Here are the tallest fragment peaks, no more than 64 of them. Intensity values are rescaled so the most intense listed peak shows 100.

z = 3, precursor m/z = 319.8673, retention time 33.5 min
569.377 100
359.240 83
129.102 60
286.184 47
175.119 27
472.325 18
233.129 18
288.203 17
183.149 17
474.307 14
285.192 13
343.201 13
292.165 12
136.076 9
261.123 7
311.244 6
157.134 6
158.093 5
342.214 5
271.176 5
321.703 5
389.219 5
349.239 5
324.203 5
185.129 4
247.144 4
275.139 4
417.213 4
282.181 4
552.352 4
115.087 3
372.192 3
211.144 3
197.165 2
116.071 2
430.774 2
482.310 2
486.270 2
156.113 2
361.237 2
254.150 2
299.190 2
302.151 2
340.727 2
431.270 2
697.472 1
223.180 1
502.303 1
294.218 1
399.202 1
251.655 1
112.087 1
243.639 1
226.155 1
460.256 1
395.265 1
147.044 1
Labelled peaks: 175.119 y(1) | 288.203 y(2) | 359.240 y(3) | 472.325 y(4) | 569.377 y(5) | 285.192 y(5)++ | 697.472 y(6) | 349.239 y(6)++ | 430.774 y(7)++ | 261.123 b(2) | 389.219 b(3) | 486.270 b(4) | 243.639 b(4)++ | 158.093 y(1)-NH3 | 271.176 y(2)-NH3 | 342.214 y(3)-NH3 | 552.352 y(5)-NH3 | 340.727 y(6)-NH3++ | 372.192 b(3)-NH3 | 233.129 a(2) | 157.134 int IA-CO | 183.149 int PI-CO | 185.129 int IA | 211.144 int PI | 226.155 int KP | 282.181 int PIA | 292.165 int YK | 395.265 int PIAL | 502.303 int YKPI | 112.087 imm R-NH3 | 136.076 imm Y
Sequences that fit: {"PYKPIALR": 0.99}
Mods: none | Chemical formula: C46H76N12O10 | Calculated monoisotopic mass: 956.5807 Da | Precursor error: -0.7 ppm | Organism: Homo sapiens | Precursor neutral mass: 956.580 Da | Residues the ladder does not order: none

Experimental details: The biological source of the sample is Homo sapiens. The protein sample was treated with trypsin for digestion. Dissociation method: HCD.